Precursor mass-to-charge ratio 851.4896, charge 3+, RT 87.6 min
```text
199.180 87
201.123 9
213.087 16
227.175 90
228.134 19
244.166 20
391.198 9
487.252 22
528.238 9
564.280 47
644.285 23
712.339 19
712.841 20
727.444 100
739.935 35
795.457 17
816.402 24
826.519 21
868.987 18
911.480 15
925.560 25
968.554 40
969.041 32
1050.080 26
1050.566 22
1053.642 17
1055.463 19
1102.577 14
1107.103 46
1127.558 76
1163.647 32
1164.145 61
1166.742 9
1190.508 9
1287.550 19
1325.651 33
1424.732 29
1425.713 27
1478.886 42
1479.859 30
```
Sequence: IIINYSLEQPSQLQVVPQNLKK
Conf.: high
PTMs: none | Precursor error: +3.8 ppm | Precursor neutral mass: 2551.447 Da | Stretches of unproven order: S6-Q9, P10-Q12, Q14-V15, P17-K22
Fragment matches: a2 at 199.180; SL internal at 201.123; b2 at 227.175; IN internal at 228.134; INY internal at 391.198; y6 at 727.444; y13++ at 739.935; y14-NH3++ at 795.457; y7 at 826.519; y17++ at 968.554; y18++ at 1050.080; y9 at 1053.642; y19++ at 1107.103; y20++ at 1163.647; y20++ 13C at 1164.145; y10 at 1166.742; y13 at 1478.886

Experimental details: The origin of the sample is Homo sapiens. The sample: strain: U2OS; extract: His10-SUMO-2 conjugate purification (denaturing). The digesting enzyme was trypsin. Note that fragmentation was by HCD.